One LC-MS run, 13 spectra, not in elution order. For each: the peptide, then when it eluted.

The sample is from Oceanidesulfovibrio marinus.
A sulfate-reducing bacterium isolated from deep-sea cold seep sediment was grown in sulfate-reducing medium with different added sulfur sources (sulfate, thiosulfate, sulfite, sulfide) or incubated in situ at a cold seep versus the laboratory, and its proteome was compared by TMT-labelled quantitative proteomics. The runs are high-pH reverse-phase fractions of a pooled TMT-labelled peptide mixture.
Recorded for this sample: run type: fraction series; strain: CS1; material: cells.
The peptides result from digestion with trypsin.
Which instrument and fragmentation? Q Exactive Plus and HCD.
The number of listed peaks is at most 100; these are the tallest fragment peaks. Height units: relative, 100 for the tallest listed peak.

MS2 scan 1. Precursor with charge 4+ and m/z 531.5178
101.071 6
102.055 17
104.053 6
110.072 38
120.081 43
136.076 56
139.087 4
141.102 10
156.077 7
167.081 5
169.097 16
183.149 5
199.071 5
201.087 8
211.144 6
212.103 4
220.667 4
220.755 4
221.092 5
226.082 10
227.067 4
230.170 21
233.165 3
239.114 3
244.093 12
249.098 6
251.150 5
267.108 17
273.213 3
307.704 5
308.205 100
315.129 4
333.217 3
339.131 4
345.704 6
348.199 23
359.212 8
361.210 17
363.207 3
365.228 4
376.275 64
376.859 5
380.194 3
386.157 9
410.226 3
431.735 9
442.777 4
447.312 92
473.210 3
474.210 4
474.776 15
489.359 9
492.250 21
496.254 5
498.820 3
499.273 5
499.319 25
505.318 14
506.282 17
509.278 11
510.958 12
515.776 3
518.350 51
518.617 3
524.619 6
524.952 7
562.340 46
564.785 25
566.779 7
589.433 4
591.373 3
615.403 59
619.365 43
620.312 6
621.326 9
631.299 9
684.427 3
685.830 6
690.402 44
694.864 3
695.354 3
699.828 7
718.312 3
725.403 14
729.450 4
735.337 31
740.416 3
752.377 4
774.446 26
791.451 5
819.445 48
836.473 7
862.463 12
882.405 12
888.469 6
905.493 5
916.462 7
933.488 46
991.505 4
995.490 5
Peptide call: [TMT6plex]-MMQDFIHEHYGEK[TMT6plex]
P(correct): 99%
Not ruled out: nothing close
Annotation:
| m/z | ion |
|---|---|
| 101.071 | Imm-Q |
| 102.055 | Imm-E |
| 104.053 | Imm-M |
| 110.072 | Imm-H |
| 120.081 | Imm-F |
| 136.076 | Imm-Y |
| 230.170 | intact tag |
| 333.217 | a1 |
| 361.210 | b1 |
| 363.207 | y4 2+ |
| 376.275 | y1 |
| 376.859 | y7 3+ |
| 380.194 | IHE internal |
| 431.735 | y5 2+ |
| 492.250 | b2 |
| 496.254 | y6 2+ |
| 505.318 | y2 |
| 562.340 | y3 |
| 564.785 | y7 2+ |
| 566.779 | b7 2+ |
| 620.312 | b3 |
| 621.326 | y8 2+ |
| 631.299 | b8 2+ |
| 694.864 | y9 2+ |
| 699.828 | b9 2+ |
| 718.312 | b4-NH3 |
| 725.403 | y4 |
| 735.337 | b4 |
| 752.377 | y10 2+ |
| 862.463 | y5 |
| 882.405 | b5 |
| 991.505 | y6 |
| 995.490 | b6 |
Elution time: 34.0 minutes

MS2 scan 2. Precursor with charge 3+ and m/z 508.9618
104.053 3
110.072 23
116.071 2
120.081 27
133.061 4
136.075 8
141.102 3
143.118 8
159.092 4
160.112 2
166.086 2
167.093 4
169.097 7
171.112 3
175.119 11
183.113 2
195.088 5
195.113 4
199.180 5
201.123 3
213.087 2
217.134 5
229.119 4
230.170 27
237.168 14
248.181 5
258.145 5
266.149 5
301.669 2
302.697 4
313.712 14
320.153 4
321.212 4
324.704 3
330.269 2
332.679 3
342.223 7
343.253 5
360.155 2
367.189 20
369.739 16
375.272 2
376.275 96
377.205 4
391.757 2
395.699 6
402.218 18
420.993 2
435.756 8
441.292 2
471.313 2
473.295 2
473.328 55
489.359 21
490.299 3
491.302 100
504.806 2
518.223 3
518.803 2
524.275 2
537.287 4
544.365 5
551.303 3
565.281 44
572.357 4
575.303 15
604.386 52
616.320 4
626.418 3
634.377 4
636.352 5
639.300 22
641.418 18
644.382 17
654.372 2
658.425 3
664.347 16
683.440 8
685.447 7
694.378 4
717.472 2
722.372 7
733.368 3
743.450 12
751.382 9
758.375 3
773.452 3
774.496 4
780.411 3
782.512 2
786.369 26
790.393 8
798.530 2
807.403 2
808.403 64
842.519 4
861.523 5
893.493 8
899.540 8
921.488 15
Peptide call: [TMT6plex]-GDYVSGLLDK[TMT6plex]
P(correct): 99%
Not ruled out: nothing close
Annotation:
| m/z | ion |
|---|---|
| 136.075 | Imm-Y |
| 143.118 | GL-CO internal |
| 171.112 | GL internal |
| 201.123 | LD-CO internal |
| 229.119 | LD internal |
| 230.170 | intact tag |
| 258.145 | SGL internal |
| 302.697 | y3 2+ |
| 376.275 | y1 |
| 402.218 | b2 |
| 473.295 | y2-H2O |
| 491.302 | y2 |
| 537.287 | a3 |
| 565.281 | b3 |
| 604.386 | y3 |
| 636.352 | a4 |
| 664.347 | b4 |
| 717.472 | y4 |
| 733.368 | b5-H2O |
| 751.382 | b5 |
| 774.496 | y5 |
| 780.411 | a6 |
| 790.393 | b6-H2O |
| 808.403 | b6 |
| 861.523 | y6 |
| 893.493 | a7 |
| 921.488 | b7 |
Elution time: 41.9 minutes

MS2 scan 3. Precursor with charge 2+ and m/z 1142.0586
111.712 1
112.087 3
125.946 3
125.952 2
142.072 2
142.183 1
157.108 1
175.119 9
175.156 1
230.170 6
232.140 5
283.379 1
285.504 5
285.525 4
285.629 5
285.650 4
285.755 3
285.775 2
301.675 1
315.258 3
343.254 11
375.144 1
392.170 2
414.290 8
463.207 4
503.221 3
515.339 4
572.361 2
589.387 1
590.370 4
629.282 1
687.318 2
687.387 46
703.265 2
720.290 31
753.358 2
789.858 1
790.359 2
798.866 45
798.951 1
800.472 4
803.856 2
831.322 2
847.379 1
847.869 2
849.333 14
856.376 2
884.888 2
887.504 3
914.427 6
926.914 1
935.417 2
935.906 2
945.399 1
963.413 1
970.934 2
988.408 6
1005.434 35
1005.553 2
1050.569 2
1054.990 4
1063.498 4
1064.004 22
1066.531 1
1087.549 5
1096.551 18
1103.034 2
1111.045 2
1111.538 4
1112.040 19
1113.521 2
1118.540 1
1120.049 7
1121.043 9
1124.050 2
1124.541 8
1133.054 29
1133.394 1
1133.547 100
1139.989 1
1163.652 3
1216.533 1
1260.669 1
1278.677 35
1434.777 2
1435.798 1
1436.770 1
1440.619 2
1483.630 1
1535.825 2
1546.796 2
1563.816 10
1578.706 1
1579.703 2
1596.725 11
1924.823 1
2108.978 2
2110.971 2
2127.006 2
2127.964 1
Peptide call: [TMT6plex]-LATGDLSYIDREPC[Carbamidomethyl]AC[Carbamidomethyl]GR
P(correct): 99%
Not ruled out: nothing close
Annotation:
| m/z | ion |
|---|---|
| 112.087 | Imm-R-NH3 |
| 157.108 | y1-H2O |
| 175.119 | y1 |
| 230.170 | intact tag |
| 232.140 | y2 |
| 315.258 | a1 |
| 343.254 | b1 |
| 375.144 | y3-NH3 |
| 392.170 | y3 |
| 414.290 | b2 |
| 463.207 | y4 |
| 515.339 | b3 |
| 572.361 | b4 |
| 687.387 | b5 |
| 703.265 | y6-NH3 |
| 720.290 | y6 |
| 789.858 | y13-H2O 2+ |
| 790.359 | y13-NH3 2+ |
| 798.866 | y13 2+ |
| 800.472 | b6 |
| 831.322 | y7-H2O |
| 847.379 | y14-H2O 2+ |
| 847.869 | y14-NH3 2+ |
| 849.333 | y7 |
| 856.376 | y14 2+ |
| 884.888 | y15 2+ |
| 887.504 | b7 |
| 935.417 | y16 2+ |
| 970.934 | y17 2+ |
| 988.408 | y8-NH3 |
| 1005.434 | y8 |
| 1050.569 | b8 |
| 1054.990 | b17 2+ |
| 1133.054 | parent-H2O 2+ |
| 1133.547 | parent-NH3 2+ |
| 1163.652 | b9 |
| 1260.669 | b10-H2O |
| 1278.677 | b10 |
| 1434.777 | b11 |
| 1483.630 | y12 |
| 1535.825 | a12 |
| 1546.796 | b12-NH3 |
| 1563.816 | b12 |
| 1578.706 | y13-H2O |
| 1579.703 | y13-NH3 |
| 1596.725 | y13 |
| 2108.978 | b17 |
Elution time: 33.3 minutes

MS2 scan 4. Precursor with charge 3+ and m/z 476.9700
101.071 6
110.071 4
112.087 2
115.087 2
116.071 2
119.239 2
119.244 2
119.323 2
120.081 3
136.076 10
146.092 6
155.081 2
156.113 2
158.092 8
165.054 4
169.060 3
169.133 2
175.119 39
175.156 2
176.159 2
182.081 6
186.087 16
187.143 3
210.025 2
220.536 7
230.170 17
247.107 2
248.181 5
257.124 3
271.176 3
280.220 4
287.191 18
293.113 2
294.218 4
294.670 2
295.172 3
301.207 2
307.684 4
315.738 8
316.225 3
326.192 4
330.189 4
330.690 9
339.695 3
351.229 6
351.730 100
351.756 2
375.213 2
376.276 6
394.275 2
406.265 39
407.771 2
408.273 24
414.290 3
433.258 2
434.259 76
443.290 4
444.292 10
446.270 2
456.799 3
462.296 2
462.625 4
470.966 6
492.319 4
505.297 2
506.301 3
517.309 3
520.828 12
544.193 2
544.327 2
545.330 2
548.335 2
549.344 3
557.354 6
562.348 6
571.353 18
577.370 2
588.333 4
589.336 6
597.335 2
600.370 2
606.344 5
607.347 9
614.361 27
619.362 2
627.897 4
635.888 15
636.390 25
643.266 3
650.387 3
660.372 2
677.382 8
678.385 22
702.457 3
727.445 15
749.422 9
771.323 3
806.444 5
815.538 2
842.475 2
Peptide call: [TMT6plex]-K[TMT6plex]DIPAGTLR
P(correct): 99%
Not ruled out: nothing close
Annotation:
| m/z | ion |
|---|---|
| 112.087 | Imm-R-NH3 |
| 158.092 | y1-NH3 |
| 175.119 | y1 |
| 230.170 | intact tag |
| 271.176 | y2-NH3 |
| 294.218 | b1 2+ |
| 307.684 | y6 2+ |
| 351.730 | b2 2+ |
| 408.273 | b3 2+ |
| 446.270 | y4 |
| 456.799 | b4 2+ |
| 470.966 | parent-H2O 3+ |
| 492.319 | b5 2+ |
| 517.309 | y5 |
| 520.828 | b6 2+ |
| 562.348 | b7-H2O 2+ |
| 571.353 | b7 2+ |
| 597.335 | y6-NH3 |
| 614.361 | y6 |
| 627.897 | b8 2+ |
| 702.457 | b2 |
| 727.445 | y7 |
| 815.538 | b3 |
| 842.475 | y8 |
Elution time: 22.8 minutes

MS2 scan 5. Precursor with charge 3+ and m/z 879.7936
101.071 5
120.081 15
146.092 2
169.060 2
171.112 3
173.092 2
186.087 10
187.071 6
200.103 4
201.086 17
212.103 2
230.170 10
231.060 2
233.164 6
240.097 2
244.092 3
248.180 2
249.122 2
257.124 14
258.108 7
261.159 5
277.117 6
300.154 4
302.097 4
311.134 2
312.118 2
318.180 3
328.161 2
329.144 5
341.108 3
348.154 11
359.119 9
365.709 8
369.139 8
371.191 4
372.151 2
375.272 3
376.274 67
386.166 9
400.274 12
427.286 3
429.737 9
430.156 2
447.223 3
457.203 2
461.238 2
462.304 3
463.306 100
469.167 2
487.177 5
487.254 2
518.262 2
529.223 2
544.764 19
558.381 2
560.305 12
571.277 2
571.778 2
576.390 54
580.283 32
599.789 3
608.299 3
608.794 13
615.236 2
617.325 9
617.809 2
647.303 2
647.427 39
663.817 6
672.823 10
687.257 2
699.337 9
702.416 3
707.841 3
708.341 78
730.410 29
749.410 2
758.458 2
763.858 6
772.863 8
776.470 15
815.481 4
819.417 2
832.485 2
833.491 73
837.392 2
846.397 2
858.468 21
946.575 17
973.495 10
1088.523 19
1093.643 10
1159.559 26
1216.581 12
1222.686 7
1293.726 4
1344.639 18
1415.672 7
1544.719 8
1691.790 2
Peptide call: [TMT6plex]-GLC[Carbamidomethyl]GLQDDAGQAEFLGEALSK[TMT6plex]
P(correct): 99%
Not ruled out: nothing close
Annotation:
| m/z | ion |
|---|---|
| 101.071 | Imm-Q |
| 120.081 | Imm-F |
| 171.112 | GL internal |
| 173.092 | AE-CO internal |
| 186.087 | GQ internal |
| 187.071 | DA internal |
| 200.103 | QA internal |
| 201.086 | AE internal |
| 230.170 | intact tag |
| 231.060 | DD internal |
| 233.164 | FL-CO internal |
| 240.097 | GEA-H2O internal |
| 244.092 | QD internal |
| 249.122 | EF-CO internal |
| 257.124 | AGQ internal |
| 258.108 | GEA internal |
| 261.159 | FL internal |
| 277.117 | EF internal |
| 300.154 | LGE internal |
| 302.097 | DDA internal |
| 311.134 | QAE-H2O internal |
| 318.180 | FLG internal |
| 328.161 | AGQA internal |
| 329.144 | QAE internal |
| 348.154 | AEF internal |
| 359.119 | QDD internal |
| 371.191 | LGEA internal |
| 372.151 | DAGQ internal |
| 376.274 | y1 |
| 386.166 | GQAE internal |
| 400.274 | b2 |
| 430.156 | QDDA internal |
| 447.223 | EFLG internal |
| 461.238 | AEFL internal |
| 463.306 | y2 |
| 558.381 | y3-H2O |
| 560.305 | b3 |
| 576.390 | y3 |
| 617.325 | b4 |
| 647.427 | y4 |
| 702.416 | a5 |
| 730.410 | b5 |
| 758.458 | y5-H2O |
| 776.470 | y5 |
| 815.481 | y6-H2O |
| 833.491 | y6 |
| 858.468 | b6 |
| 946.575 | y7 |
| 973.495 | b7 |
| 1088.523 | b8 |
| 1093.643 | y8 |
| 1159.559 | b9 |
| 1216.581 | b10 |
| 1222.686 | y9 |
| 1293.726 | y10 |
| 1344.639 | b11 |
| 1415.672 | b12 |
| 1544.719 | b13 |
| 1691.790 | b14 |
Elution time: 51.5 minutes

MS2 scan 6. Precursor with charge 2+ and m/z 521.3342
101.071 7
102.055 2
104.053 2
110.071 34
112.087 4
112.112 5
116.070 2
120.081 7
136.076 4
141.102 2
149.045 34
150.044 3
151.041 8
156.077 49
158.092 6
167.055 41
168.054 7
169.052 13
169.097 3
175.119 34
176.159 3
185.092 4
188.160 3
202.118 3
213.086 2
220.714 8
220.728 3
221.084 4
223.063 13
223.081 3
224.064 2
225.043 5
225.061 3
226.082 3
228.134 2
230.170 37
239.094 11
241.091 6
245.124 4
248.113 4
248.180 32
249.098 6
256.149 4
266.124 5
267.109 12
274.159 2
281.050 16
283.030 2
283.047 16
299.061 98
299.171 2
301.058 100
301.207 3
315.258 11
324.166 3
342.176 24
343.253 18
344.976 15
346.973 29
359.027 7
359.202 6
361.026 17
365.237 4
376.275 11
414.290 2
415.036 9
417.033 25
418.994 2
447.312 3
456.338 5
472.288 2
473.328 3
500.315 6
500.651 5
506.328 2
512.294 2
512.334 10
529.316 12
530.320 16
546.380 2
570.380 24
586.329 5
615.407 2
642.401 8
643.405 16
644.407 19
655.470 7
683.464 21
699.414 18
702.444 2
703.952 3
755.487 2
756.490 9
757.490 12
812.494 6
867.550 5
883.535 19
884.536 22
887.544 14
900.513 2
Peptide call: [TMT6plex]-IINIPSR
P(correct): 98%
Not ruled out: nothing close
Annotation:
| m/z | ion |
|---|---|
| 112.087 | Imm-R-NH3 |
| 158.092 | y1-NH3 |
| 175.119 | y1 |
| 228.134 | y4-NH3 2+ |
| 230.170 | intact tag |
| 245.124 | y2-NH3 |
| 315.258 | a1 |
| 342.176 | y3-NH3 |
| 343.253 | b1 |
| 359.202 | y3 |
| 456.338 | b2 |
| 472.288 | y4 |
| 570.380 | b3 |
| 586.329 | y5 |
| 655.470 | a4 |
| 683.464 | b4 |
| 699.414 | y6 |
| 867.550 | b6 |
Elution time: 34.4 minutes

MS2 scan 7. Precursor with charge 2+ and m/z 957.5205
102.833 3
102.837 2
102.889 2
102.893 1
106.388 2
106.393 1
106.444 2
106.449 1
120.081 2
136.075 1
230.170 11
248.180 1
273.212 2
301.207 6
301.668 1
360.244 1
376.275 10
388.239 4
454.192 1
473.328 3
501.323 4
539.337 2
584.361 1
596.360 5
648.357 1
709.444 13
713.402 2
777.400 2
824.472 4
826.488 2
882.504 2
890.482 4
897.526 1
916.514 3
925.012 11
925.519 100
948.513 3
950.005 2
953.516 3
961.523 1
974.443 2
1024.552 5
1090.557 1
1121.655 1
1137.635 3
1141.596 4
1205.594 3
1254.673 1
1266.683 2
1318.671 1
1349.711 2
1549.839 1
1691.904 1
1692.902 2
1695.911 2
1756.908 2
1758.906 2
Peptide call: [TMT6plex]-ASLM[Oxidation]ELAEDLGYK[TMT6plex]
P(correct): 99%
Not ruled out: nothing close
Annotation:
| m/z | ion |
|---|---|
| 136.075 | Imm-Y |
| 230.170 | intact tag |
| 273.212 | a1 |
| 301.207 | b1 |
| 360.244 | a2 |
| 376.275 | y1 |
| 388.239 | b2 |
| 473.328 | a3 |
| 501.323 | b3 |
| 539.337 | y2 |
| 584.361 | b4-CH4SO |
| 596.360 | y3 |
| 648.357 | b4 |
| 709.444 | y4 |
| 713.402 | b5-CH4SO |
| 777.400 | b5 |
| 824.472 | y5 |
| 826.488 | b6-CH4SO |
| 890.482 | b6 |
| 897.526 | b7-CH4SO |
| 925.519 | parent-CH4SO 2+ |
| 948.513 | parent-H2O 2+ |
| 953.516 | y6 |
| 961.523 | b7 |
| 1024.552 | y7 |
| 1090.557 | b8 |
| 1137.635 | y8 |
| 1141.596 | b9-CH4SO |
| 1205.594 | b9 |
| 1254.673 | b10-CH4SO |
| 1266.683 | y9 |
| 1318.671 | b10 |
| 1349.711 | y10-CH4SO |
| 1549.839 | y12-CH4SO |
Elution time: 53.6 minutes

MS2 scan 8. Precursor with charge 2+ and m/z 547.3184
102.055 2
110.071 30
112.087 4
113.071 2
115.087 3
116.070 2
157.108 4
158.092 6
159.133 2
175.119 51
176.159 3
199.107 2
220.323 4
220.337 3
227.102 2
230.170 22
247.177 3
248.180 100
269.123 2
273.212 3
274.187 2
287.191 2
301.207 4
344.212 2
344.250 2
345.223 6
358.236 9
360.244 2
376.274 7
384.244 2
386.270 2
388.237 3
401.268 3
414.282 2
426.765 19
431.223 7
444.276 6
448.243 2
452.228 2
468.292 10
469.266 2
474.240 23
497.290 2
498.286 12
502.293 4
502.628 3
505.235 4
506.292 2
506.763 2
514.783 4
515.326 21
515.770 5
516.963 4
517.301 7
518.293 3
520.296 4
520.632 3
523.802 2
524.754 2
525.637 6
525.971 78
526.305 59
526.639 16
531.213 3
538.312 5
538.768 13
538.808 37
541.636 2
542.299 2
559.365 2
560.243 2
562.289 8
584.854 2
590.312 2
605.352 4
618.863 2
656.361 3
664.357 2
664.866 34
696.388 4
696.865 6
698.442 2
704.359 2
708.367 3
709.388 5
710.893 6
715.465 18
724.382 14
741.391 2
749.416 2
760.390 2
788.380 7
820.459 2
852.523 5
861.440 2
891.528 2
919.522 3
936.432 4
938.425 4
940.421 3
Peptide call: [TMT6plex]-RFSEAVR
P(correct): 85%
Not ruled out: something else - 15%
Annotation:
| m/z | ion |
|---|---|
| 102.055 | Imm-E |
| 112.087 | Imm-R-NH3 |
| 157.108 | y1-H2O |
| 158.092 | y1-NH3 |
| 175.119 | y1 |
| 230.170 | intact tag |
| 274.187 | y2 |
| 345.223 | y3 |
| 386.270 | b1 |
| 515.326 | b2-H2O |
| 538.312 | parent-H2O 2+ |
| 538.808 | parent-NH3 2+ |
| 708.367 | y6 |
| 749.416 | b4 |
| 820.459 | b5 |
| 891.528 | a6 |
| 919.522 | b6 |
Elution time: 12.1 minutes

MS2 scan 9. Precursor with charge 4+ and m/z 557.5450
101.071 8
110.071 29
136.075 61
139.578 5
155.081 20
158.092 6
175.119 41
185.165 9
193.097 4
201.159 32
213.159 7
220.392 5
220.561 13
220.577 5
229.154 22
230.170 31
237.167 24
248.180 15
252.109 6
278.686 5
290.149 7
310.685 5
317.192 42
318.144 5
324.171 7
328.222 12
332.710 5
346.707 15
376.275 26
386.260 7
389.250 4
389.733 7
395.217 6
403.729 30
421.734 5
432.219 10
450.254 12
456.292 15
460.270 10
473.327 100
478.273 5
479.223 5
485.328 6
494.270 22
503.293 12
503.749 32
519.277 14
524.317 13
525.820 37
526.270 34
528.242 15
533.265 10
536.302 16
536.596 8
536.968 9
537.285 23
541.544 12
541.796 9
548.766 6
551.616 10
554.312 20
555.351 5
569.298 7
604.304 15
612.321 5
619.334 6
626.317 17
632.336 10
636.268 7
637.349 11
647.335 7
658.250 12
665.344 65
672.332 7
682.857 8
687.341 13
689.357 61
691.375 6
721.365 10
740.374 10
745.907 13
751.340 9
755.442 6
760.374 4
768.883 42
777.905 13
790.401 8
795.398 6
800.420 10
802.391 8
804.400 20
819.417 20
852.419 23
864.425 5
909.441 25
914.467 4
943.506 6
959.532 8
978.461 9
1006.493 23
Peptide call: [TMT6plex]-AELGGGTQHGNLDGAM[Oxidation]PK[TMT6plex]
P(correct): 99%
Not ruled out: nothing close
Annotation:
| m/z | ion |
|---|---|
| 101.071 | Imm-Q |
| 110.071 | Imm-H |
| 230.170 | intact tag |
| 237.167 | y2 2+ |
| 278.686 | y3-CH4SO 2+ |
| 310.685 | y3 2+ |
| 376.275 | y1 |
| 473.327 | y2 |
| 541.544 | parent-CH4SO 4+ |
| 541.796 | parent-CH4SO 4+ isotope |
| 569.298 | b10 2+ |
| 626.317 | b11 2+ |
| 682.857 | b12 2+ |
| 740.374 | b13 2+ |
| 760.374 | b14-NH3 2+ |
| 768.883 | b14 2+ |
| 795.398 | b15-H2O 2+ |
| 804.400 | b15 2+ |
| 943.506 | b8 |
Likely also present: [TMT6plex]-YGSQPGYGENTLR (3+), giving y1 175.119, y3 389.250, b2 450.254, y4 503.293, b3 537.285, y5 632.336, b4 665.344, y6 689.357, b6 819.417, y7 852.419, y8 909.441, y9 1006.493
Elution time: 20.6 minutes

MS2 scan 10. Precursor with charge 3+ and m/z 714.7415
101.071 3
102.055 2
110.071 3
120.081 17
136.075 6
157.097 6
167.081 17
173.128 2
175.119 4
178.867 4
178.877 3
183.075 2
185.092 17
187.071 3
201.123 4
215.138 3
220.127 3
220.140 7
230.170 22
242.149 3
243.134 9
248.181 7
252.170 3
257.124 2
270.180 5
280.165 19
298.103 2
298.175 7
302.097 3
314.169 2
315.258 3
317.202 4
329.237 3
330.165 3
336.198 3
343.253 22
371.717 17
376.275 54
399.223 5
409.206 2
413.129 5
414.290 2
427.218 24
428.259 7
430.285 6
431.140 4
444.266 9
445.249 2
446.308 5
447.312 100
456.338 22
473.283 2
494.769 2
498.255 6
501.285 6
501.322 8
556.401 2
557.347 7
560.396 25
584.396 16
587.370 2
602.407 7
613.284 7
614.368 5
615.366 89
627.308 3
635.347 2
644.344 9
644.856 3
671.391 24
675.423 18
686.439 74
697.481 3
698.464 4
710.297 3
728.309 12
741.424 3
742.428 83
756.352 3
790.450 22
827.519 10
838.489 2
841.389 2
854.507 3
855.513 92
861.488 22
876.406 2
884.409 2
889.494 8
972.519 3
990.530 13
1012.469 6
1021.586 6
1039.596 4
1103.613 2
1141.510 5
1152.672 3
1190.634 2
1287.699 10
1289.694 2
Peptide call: [TMT6plex]-VDLNALPSIEADDIAK[TMT6plex]
P(correct): 99%
Not ruled out: nothing close
Annotation:
| m/z | ion |
|---|---|
| 102.055 | Imm-E |
| 157.097 | PS-CO internal |
| 167.081 | PS-H2O internal |
| 173.128 | SI-CO internal |
| 185.092 | PS internal |
| 187.071 | AD internal |
| 201.123 | SI internal |
| 215.138 | IE-CO internal |
| 230.170 | intact tag |
| 243.134 | IE internal |
| 280.165 | LPS-H2O internal |
| 298.175 | LPS internal |
| 302.097 | ADD internal |
| 314.169 | IEA internal |
| 329.237 | b1 |
| 330.165 | SIE internal |
| 376.275 | y1 |
| 427.218 | PSIE internal |
| 430.285 | y2-NH3 |
| 431.140 | EADD internal |
| 444.266 | b2 |
| 447.312 | y2 |
| 498.255 | PSIEA internal |
| 557.347 | b3 |
| 560.396 | y3 |
| 613.284 | PSIEAD internal |
| 635.347 | y10-H2O 2+ |
| 671.391 | b4 |
| 675.423 | y4 |
| 742.428 | b5 |
| 790.450 | y5 |
| 827.519 | a6 |
| 838.489 | b6-NH3 |
| 855.513 | b6 |
| 861.488 | y6 |
| 972.519 | y7-H2O |
| 990.530 | y7 |
| 1021.586 | b8-H2O |
| 1039.596 | b8 |
| 1103.613 | y8 |
| 1152.672 | b9 |
| 1190.634 | y9 |
| 1287.699 | y10 |
Elution time: 50.5 minutes

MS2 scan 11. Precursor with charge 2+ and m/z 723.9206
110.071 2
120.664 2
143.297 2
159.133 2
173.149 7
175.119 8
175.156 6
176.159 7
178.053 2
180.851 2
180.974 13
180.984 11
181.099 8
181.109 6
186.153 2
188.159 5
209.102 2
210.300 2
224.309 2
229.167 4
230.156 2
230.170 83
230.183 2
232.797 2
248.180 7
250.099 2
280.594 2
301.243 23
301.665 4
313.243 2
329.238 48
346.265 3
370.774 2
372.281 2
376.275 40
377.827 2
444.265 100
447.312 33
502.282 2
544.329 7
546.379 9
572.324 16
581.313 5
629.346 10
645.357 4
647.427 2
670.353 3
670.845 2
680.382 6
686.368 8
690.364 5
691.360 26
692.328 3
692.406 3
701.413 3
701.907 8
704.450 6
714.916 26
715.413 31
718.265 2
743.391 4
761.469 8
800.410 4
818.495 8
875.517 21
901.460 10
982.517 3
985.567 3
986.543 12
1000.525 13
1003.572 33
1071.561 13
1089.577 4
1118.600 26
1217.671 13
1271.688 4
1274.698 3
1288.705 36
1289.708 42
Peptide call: [TMT6plex]-VDQGGGGTVAK[TMT6plex]
P(correct): 99%
Not ruled out: nothing close
Annotation:
| m/z | ion |
|---|---|
| 230.170 | intact tag |
| 301.243 | a1 |
| 329.238 | b1 |
| 376.275 | y1 |
| 444.265 | b2 |
| 447.312 | y2 |
| 544.329 | a3 |
| 546.379 | y3 |
| 572.324 | b3 |
| 629.346 | b4 |
| 647.427 | y4 |
| 686.368 | b5 |
| 704.450 | y5 |
| 714.916 | parent-H2O 2+ |
| 715.413 | parent-NH3 2+ |
| 743.391 | b6 |
| 761.469 | y6 |
| 800.410 | b7 |
| 818.495 | y7 |
| 875.517 | y8 |
| 901.460 | b8 |
| 982.517 | b9-H2O |
| 985.567 | y9-H2O |
| 986.543 | y9-NH3 |
| 1000.525 | b9 |
| 1003.572 | y9 |
| 1071.561 | b10 |
| 1118.600 | y10 |
Elution time: 17.0 minutes

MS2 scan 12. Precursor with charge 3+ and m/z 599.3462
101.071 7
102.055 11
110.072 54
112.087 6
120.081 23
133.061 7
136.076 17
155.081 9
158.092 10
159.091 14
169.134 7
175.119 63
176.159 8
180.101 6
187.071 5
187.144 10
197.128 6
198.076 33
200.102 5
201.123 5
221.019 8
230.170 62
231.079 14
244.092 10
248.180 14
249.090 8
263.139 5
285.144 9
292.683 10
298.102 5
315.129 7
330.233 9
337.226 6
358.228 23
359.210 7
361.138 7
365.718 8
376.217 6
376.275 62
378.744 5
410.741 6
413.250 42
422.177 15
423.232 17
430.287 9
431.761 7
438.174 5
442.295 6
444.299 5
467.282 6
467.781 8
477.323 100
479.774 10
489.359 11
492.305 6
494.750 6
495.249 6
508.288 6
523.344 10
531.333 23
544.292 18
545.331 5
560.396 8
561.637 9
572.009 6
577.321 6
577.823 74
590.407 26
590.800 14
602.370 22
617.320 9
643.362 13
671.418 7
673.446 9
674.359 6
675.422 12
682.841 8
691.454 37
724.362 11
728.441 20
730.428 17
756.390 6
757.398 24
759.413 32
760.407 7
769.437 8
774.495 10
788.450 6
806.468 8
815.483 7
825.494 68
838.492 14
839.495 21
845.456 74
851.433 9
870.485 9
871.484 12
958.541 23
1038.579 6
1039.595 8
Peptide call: [TMT6plex]-SLTAQDLM[Oxidation]TLTK[TMT6plex]
P(correct): 99%
Not ruled out: nothing close
Annotation:
| m/z | ion |
|---|---|
| 101.071 | Imm-Q |
| 230.170 | intact tag |
| 315.129 | AQD internal |
| 337.226 | y4-H2O 2+ |
| 376.275 | y1 |
| 410.741 | y5-H2O 2+ |
| 430.287 | b2 |
| 467.282 | y6-H2O 2+ |
| 467.781 | y6-NH3 2+ |
| 477.323 | y2 |
| 531.333 | b3 |
| 590.407 | y3 |
| 602.370 | b4 |
| 673.446 | y4-H2O |
| 691.454 | y4 |
| 730.428 | b5 |
| 774.495 | y5-CH4SO |
| 838.492 | y5 |
| 845.456 | b6 |
| 958.541 | b7 |
Elution time: 40.5 minutes

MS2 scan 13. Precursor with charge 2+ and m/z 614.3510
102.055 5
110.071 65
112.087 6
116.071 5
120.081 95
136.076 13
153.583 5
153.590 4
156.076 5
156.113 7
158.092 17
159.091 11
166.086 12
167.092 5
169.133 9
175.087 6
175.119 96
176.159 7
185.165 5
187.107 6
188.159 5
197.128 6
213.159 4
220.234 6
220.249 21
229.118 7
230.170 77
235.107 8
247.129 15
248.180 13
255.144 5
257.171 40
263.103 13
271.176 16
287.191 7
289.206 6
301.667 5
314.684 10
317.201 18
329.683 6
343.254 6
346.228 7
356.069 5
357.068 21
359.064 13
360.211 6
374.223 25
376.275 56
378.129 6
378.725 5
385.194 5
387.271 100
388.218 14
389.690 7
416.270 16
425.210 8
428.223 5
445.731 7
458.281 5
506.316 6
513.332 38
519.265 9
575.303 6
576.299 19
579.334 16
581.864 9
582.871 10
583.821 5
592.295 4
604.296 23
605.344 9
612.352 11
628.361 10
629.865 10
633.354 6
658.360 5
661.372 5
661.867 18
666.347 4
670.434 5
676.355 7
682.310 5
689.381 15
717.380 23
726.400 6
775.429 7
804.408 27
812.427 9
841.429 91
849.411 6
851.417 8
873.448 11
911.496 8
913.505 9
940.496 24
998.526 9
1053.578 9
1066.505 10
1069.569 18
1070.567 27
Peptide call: [TMT6plex]-SVYFDVLR
P(correct): 99%
Not ruled out: nothing close
Annotation:
| m/z | ion |
|---|---|
| 112.087 | Imm-R-NH3 |
| 120.081 | Imm-F |
| 136.076 | Imm-Y |
| 158.092 | y1-NH3 |
| 175.119 | y1 |
| 230.170 | intact tag |
| 271.176 | y2-NH3 |
| 289.206 | a1 |
| 317.201 | b1 |
| 387.271 | y3 |
| 416.270 | b2 |
| 579.334 | b3 |
| 605.344 | parent-H2O 2+ |
| 726.400 | b4 |
| 812.427 | y6 |
| 841.429 | b5 |
| 911.496 | y7 |
| 940.496 | b6 |
| 1053.578 | b7 |
Elution time: 43.5 minutes